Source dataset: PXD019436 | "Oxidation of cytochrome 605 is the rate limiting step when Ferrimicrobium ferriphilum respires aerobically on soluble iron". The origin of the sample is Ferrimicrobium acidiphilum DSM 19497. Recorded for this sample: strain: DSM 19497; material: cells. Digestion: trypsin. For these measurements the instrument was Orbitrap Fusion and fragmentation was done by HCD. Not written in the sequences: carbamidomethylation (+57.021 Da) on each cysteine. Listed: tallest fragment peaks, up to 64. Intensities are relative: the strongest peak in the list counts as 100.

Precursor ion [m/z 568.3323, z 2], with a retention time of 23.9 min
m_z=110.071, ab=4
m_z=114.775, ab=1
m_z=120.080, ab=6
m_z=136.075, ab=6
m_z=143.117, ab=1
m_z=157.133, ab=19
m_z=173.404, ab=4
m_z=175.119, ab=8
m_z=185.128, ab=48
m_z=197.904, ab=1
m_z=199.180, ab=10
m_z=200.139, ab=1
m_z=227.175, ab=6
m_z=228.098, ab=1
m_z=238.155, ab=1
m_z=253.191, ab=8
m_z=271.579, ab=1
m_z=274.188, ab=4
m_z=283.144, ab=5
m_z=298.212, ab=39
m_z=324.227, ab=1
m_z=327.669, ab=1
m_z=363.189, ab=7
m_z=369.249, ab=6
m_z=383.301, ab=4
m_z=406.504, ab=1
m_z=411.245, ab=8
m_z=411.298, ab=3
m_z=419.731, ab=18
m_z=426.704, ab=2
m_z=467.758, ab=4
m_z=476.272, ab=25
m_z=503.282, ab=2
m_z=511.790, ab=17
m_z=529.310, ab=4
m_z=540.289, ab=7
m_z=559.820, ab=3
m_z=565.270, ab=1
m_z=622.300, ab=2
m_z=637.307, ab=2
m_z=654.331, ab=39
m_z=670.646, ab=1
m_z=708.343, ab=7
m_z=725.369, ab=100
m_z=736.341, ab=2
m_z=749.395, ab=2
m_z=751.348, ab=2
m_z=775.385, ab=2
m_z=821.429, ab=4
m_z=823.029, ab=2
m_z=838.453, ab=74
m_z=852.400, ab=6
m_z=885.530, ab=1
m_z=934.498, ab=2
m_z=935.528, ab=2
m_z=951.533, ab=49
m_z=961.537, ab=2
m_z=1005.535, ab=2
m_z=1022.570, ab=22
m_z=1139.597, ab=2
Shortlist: {"IALLANEHVR": 0.99}
Modifications: none; Precursor error: -0.8 ppm; Share of listed intensity explained: 88%; Precursor neutral mass: 1134.650 Da; Residues the ladder does not order: none
Interpreted peaks:
ion	m/z
imm H	110.071
a2	157.133
y1	175.119
b2	185.128
internal-LL-CO	199.180
internal-LL	227.175
y2	274.188
b3	298.212
y5^2	327.669
y6^2	363.189
internal-ALLA	369.249
a4	383.301
y3	411.245
b4	411.298
y7^2	419.731
y8-NH3^2	467.758
y8^2	476.272
y9-NH3^2	503.282
y9^2	511.790
y4	540.289
precursor-NH3^2	559.820
y5-NH3	637.307
y5	654.331
y6-NH3	708.343
y6	725.369
y7-NH3	821.429
y7	838.453
y8	951.533
b9	961.537
y9	1022.570